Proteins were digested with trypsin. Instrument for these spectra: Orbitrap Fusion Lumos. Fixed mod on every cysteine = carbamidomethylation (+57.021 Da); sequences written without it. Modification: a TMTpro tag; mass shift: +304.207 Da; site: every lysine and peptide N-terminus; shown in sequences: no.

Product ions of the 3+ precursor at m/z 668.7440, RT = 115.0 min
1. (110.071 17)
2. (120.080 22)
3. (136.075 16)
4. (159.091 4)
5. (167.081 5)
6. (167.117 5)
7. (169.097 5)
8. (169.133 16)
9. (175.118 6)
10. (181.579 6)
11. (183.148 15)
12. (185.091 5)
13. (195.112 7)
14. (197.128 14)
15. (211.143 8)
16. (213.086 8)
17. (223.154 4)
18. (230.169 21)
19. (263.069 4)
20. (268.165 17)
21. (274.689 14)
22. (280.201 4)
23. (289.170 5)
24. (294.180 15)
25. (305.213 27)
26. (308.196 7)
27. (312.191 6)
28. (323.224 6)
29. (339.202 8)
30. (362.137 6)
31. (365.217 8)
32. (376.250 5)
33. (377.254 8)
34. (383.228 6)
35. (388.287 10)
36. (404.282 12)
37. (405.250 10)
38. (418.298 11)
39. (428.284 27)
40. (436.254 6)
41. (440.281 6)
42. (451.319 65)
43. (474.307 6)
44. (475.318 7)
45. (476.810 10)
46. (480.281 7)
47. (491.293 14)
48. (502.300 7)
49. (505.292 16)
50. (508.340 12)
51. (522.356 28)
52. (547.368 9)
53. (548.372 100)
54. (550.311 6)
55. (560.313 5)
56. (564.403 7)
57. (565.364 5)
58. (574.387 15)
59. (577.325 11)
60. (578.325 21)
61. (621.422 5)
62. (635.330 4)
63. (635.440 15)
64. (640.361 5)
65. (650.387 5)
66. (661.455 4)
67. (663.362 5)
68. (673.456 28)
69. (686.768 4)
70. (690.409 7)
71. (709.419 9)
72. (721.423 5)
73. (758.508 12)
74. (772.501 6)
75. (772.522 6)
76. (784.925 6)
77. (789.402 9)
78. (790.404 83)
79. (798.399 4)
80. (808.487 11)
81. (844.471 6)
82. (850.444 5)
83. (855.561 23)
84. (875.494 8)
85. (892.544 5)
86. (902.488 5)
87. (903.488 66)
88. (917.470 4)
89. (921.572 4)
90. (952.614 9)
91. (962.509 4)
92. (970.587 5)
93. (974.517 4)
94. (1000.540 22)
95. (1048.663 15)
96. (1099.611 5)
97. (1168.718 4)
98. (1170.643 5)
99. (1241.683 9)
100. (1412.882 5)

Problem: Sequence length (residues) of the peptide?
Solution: Peptide length = 13 residues.

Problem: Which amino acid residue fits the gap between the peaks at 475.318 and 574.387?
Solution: The difference is 99.069, which corresponds to valine (V), residue mass 99.068.

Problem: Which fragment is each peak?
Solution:
110.071	immonium H
305.213	intact tag
404.282	b1
451.319	y1
475.318	b2
522.356	y2
574.387	b3
635.440	y3
673.456	b4
772.501	y4
772.522	b5
855.561	b6-CH4SO
970.587	b7-CH4SO
1168.718	b9-CH4SO

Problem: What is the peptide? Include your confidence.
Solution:
  VAVVVM(+15.99)DVVHLAK 0.99

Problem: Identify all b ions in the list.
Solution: b1, b2, b3, b4 and b5.

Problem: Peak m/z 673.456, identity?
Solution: m/z 673.456 corresponds to b4, i.e. the first 4 residues (VAVV), charge 1+.

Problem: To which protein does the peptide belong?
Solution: RRP12-like protein (Rrp12, Q6P5B0), residues 969 to 981.

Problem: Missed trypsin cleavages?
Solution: No, none.